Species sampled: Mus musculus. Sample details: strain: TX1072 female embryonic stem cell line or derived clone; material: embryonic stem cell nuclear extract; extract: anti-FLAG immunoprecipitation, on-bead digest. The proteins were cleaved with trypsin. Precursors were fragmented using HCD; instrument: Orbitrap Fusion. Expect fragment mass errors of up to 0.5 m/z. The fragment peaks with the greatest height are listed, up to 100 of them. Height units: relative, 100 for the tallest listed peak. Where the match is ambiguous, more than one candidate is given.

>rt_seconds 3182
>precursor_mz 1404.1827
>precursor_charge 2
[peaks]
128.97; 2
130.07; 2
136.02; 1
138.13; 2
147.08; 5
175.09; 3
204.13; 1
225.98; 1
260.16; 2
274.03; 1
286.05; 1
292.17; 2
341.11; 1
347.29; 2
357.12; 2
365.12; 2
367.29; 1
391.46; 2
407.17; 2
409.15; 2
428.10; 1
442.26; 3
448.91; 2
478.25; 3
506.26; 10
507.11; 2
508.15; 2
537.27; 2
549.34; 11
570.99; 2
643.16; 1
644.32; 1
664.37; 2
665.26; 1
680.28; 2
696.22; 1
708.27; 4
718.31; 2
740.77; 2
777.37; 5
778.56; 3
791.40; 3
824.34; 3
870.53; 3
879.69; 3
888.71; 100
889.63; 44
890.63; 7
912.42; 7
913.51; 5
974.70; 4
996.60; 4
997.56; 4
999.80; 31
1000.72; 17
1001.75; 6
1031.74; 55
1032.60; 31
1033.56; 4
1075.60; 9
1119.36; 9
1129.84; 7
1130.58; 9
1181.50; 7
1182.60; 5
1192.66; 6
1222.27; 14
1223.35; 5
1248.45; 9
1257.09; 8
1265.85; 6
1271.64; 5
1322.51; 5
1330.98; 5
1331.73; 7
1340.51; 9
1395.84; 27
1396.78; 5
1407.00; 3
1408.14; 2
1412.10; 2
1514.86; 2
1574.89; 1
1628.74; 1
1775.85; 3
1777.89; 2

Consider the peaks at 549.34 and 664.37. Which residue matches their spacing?
Difference 115.03, in line with aspartate (D) (residue mass 115.03).

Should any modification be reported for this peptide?
No, none to report.

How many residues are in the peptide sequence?
A total of 24 residues.

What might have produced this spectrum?
#1 IAEQEHTQEDLQHLRSDLDAISMK (prob. 0.99)

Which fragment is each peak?
y1-H2O at 128.97, y1 at 147.08, y2-H2O at 260.16, y3-H2O at 347.29, b4 at 442.26, y4 at 478.25, y5 at 549.34, y6 at 664.37, a6 at 680.28, b6 at 708.27, y7 at 777.37, y7 isotope at 778.56, b7-H2O at 791.40, y17^2+ at 999.80, y19^2+ at 1119.36, b10 at 1181.50, b10 isotope at 1182.60, b21^2+ at 1222.27, y11 at 1248.45

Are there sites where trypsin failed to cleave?
1; cleavage was missed after R15.